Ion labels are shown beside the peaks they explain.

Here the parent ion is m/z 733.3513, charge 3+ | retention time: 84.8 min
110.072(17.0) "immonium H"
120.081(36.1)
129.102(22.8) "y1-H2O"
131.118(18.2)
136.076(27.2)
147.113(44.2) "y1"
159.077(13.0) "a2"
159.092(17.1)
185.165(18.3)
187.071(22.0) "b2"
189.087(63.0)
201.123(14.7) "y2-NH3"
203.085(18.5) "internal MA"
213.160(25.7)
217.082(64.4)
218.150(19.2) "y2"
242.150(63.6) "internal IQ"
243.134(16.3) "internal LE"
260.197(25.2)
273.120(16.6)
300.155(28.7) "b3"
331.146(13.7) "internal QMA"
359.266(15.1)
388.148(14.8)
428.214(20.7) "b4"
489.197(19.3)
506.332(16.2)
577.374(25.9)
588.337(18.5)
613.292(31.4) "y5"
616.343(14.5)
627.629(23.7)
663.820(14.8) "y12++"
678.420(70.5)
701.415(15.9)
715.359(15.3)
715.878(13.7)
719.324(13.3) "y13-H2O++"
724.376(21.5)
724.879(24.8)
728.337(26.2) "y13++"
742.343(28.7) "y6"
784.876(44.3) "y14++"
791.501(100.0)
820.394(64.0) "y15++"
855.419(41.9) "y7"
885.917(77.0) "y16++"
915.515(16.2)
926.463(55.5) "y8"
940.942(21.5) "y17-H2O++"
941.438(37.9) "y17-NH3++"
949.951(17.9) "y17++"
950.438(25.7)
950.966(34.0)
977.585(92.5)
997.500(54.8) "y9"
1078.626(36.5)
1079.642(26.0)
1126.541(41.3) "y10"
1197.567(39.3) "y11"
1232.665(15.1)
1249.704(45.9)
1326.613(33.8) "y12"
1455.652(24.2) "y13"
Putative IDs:
1. ADIQMALEEAEAALEHEEAK [0.99]
Theoretical neutral mass: 2197.0209 Da | Precursor error: +5.1 ppm | Cleavages seen: 16 of 19 | Taxon: Mus musculus | Measured neutral mass: 2197.032 Da

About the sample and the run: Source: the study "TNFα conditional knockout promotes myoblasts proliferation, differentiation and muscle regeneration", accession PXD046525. Sample source (organism): Mus musculus. Experimental condition: material: primary myoblasts; genotype: floxed control (Tnf flox); time: 2 days differentiation; extract: cytoplasmic protein fraction. The protein sample was treated with trypsin for digestion. Spectra from Orbitrap Exploris 480, fragmentation method HCD.